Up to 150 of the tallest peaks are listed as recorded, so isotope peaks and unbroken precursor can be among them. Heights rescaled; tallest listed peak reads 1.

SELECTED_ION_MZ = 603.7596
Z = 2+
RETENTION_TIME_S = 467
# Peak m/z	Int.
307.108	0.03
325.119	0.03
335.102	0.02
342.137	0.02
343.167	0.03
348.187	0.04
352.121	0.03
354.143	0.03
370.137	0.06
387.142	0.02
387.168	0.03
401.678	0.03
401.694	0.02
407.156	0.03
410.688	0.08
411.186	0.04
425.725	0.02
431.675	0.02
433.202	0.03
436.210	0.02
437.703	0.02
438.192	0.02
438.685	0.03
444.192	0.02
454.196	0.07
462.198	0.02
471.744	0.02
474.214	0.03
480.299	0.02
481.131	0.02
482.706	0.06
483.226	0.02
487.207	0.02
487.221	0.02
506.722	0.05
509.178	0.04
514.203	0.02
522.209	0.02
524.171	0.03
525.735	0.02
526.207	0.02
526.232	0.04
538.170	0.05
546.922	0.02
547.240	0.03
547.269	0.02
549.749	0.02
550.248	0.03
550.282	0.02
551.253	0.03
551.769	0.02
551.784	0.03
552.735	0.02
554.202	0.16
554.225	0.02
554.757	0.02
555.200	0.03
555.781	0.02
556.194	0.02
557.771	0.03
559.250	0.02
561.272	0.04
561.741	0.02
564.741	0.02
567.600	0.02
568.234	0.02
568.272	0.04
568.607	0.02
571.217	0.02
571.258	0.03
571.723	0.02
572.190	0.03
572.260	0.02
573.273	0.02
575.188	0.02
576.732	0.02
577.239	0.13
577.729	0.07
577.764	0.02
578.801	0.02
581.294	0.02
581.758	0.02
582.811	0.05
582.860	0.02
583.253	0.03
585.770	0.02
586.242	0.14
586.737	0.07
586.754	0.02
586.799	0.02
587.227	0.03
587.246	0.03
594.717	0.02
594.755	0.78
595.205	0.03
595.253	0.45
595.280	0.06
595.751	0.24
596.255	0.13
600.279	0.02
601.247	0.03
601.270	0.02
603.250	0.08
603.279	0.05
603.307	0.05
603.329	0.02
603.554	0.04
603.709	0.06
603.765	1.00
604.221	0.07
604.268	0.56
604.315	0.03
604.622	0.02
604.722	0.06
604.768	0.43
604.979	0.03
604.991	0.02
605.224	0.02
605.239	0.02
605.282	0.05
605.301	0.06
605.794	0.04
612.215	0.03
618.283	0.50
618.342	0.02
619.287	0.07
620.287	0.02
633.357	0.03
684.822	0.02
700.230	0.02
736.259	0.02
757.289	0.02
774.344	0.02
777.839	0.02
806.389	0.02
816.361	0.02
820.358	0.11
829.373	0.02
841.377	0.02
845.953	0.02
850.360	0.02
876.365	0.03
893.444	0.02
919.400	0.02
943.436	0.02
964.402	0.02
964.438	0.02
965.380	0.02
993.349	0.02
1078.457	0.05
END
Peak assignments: prec-H2O++ 594.755, y5 618.283, prec-H2O++ iso1 595.253, prec-H2O++ iso2 595.751, prec-H2O++ iso3 596.255, y6 820.358, y6++ 410.688, y7++ 454.196, y5 iso1 619.287, b4-NH3 370.137, y8++ 482.706, y9 1078.457, y6++ iso1 411.186, y4 561.272, y3 433.202, b4 387.168, y6-H2O++ 401.678, y5-NH3 601.247, y5 iso2 620.287, y8 964.402, b7-NH3 757.289, y5-H2O 600.279, b5-H2O 571.217
Sequences that fit:
1. QNGSW(+15.99)GQEER, 90%
Precursor mass error: -1.2 ppm
Matched intensity: 34%
Bond coverage: 7 of 9
Precursor neutral mass: 1205.505 Da

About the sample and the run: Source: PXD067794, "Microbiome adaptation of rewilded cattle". The sample was prepared from Bos taurus. The study examines the gut microbiome of a herd of rewilded cattle foraging on forest plants, grasses and seaweeds, using metagenomics, metaproteomics and plant DNA sequencing. Faecal samples from one collection period were analysed by metaproteomics to see which forages are digested and how microbial functions look. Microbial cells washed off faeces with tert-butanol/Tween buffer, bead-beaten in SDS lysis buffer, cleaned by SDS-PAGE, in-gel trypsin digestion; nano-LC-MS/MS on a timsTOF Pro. Recorded for this sample: material: feces; setting: rewilded free-ranging herd, forest and coastal foraging; extract: microbial cell protein, in-gel tryptic digest. Protease for the digest: trypsin. The experiment used timsTOF Pro as its mass spectrometer.